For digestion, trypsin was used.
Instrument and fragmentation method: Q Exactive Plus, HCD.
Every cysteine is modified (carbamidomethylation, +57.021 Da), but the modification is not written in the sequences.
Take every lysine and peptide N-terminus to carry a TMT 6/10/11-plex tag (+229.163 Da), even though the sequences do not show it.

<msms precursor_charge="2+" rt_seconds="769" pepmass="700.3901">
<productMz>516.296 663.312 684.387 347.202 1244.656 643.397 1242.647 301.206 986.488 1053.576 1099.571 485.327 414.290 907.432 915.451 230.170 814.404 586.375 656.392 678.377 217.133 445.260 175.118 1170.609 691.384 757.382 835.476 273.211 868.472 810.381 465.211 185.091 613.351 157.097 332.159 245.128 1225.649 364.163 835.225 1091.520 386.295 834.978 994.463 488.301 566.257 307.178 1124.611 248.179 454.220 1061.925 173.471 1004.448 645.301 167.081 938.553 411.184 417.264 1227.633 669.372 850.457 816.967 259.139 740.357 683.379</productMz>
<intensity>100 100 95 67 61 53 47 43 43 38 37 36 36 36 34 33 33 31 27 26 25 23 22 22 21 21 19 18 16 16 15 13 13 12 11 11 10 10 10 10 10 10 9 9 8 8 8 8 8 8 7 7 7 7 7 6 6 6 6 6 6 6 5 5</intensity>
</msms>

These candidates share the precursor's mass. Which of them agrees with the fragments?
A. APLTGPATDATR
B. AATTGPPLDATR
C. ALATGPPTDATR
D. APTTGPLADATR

Final answer: C, ALATGPPTDATR. b and y ions with a match: 8 for A, 8 for B, 16 for C and 8 for D.

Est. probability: 99%
Fragment matches: 175.12 is y1, 230.17 is cleaved tag, 259.14 is y2-NH3, 273.21 is a1, 301.21 is b1, 347.20 is y3, 386.30 is a2, 411.18 is internal-PPTD, 414.29 is b2, 485.33 is b3, 586.38 is b4, 643.40 is b5, 691.38 is prec-H2O^2+, 740.36 is y7-NH3, 757.38 is y7, 814.40 is y8, 915.45 is y9, 938.55 is b8, 986.49 is y10, 1053.58 is b9, 1099.57 is y11, 1124.61 is b10, 1225.65 is b11